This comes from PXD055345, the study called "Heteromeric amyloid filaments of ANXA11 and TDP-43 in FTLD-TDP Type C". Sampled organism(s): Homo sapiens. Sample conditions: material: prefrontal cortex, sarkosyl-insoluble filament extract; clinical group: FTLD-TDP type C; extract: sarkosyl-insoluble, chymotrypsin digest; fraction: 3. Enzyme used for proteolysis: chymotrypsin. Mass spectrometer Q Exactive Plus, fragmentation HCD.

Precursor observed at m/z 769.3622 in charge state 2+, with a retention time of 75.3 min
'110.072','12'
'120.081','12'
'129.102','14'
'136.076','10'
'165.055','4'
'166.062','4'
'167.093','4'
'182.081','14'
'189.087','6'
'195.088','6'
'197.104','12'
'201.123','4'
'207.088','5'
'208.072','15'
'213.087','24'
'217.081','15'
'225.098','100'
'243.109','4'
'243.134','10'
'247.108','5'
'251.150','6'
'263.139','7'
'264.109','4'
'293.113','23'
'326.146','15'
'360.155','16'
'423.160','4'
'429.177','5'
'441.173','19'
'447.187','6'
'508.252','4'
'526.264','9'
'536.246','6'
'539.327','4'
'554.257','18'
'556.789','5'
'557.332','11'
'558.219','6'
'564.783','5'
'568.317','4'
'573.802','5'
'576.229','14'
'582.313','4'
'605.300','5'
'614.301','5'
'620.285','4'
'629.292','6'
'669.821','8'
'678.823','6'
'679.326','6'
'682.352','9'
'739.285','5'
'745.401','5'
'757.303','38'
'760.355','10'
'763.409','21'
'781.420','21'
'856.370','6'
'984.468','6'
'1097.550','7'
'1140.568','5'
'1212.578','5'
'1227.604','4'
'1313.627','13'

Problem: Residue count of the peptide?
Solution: 13 residues in total.

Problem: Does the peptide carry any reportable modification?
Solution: None to report.

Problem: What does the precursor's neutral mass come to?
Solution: Using (m/z − 1.00728) × 2, the mass is 1536.710 Da.

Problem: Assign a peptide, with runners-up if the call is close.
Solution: SHTDIKVPDFSEY
Estimated confidence: very high, 99%

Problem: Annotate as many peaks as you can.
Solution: 110.072 H immonium | 120.081 F immonium | 136.076 Y immonium | 182.081 y1+ | 189.087 TD-CO internal | 197.104 a2+ | 207.088 b2-H2O+ | 213.087 PD internal | 217.081 TD internal | 225.098 b2+ | 293.113 y2-H2O+ | 326.146 b3+ | 360.155 PDF internal | 423.160 b4-H2O+ | 441.173 b4+ | 447.187 PDFS internal | 526.264 a5+ | 536.246 b5-H2O+ | 554.257 b5+ | 576.229 PDFSE internal | 605.300 b11-H2O++ | 614.301 b11++ | 669.821 b12-H2O++ | 678.823 b12++ | 679.326 b12++ M+1 | 682.352 b6+ | 757.303 y6+ | 760.355 precursor-H2O++ | 763.409 b7-H2O+ | 781.420 b7+ | 856.370 y7+ | 984.468 y8+ | 1097.550 y9+ | 1140.568 b10+ | 1212.578 y10+ | 1227.604 b11+ | 1313.627 y11+

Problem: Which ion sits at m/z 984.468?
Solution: The ion y8+ accounts for m/z 984.468: the last 8 residues (KVPDFSEY), charge 1+.

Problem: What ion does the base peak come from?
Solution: The identity of the m/z 225.098 peak is b2+: the first 2 residues (SH), charge 1+.